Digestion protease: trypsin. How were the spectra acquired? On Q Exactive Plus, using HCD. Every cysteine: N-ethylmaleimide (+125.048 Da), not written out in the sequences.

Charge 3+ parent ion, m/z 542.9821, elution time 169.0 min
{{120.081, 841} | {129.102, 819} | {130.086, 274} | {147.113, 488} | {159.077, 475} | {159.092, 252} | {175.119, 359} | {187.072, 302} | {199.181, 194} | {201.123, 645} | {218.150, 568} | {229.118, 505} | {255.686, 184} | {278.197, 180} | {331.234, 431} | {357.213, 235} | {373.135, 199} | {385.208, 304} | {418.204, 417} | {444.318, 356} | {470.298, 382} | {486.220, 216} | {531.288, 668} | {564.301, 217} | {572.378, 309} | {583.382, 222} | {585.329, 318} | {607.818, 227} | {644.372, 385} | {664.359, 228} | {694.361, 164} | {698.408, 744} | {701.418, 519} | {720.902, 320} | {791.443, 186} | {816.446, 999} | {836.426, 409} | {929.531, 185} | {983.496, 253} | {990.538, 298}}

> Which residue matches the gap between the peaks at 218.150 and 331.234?
The two peaks differ by 113.084; this matches leucine or isoleucine (L/I), residue mass 113.084.

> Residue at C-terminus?
Lysine (K)

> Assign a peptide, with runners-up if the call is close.
IKDIIDLDEQILAK
Match probability: 0.99
Alternative assignments: none in contention

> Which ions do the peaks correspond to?
y1 147.11, y2 218.15, y3 331.23, y4 444.32, y5 572.38, y6 701.42, y7 816.45, y8 929.53, b3 357.21, b4 470.30, b5 583.38, b6 698.41, y1-H2O 129.10, y1-NH3 130.09, y2-NH3 201.12, internal DI 229.12, internal DEQ 373.14, internal LDEQ 486.22
Probably co-isolated: DALISHGAAFLLQDR [z=3] - y1 175.12, b2 187.07, y3 418.20, y4 531.29, y5 644.37, y6 791.44, b9 836.43, b10 983.50, y9 990.54